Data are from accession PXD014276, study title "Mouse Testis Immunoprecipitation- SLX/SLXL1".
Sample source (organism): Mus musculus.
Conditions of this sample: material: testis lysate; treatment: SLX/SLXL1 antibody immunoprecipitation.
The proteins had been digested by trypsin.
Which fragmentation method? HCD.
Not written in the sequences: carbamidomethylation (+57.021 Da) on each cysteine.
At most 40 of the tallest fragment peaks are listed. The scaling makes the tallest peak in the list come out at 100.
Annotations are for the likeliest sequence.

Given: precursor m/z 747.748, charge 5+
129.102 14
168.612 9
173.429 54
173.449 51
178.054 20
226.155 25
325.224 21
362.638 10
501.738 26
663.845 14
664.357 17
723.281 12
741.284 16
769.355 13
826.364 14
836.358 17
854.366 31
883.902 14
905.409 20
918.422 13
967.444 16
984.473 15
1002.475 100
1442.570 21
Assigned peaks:
- y8, 905.409
- y9, 1002.475
- y9^2, 501.738
- y12^2, 663.845
- b7, 741.284
- b8, 854.366
- b9, 967.444
- y1-H2O, 129.102
- y9-H2O, 984.473
- b7-H2O, 723.281
- b8-H2O, 836.358
- a8, 826.364
- internal PK, 226.155
- internal PKV, 325.224
Top hit: EESHNSGLLPDQSTNHSSPFEDPKVPPTTQEDSK
Estimated confidence: about even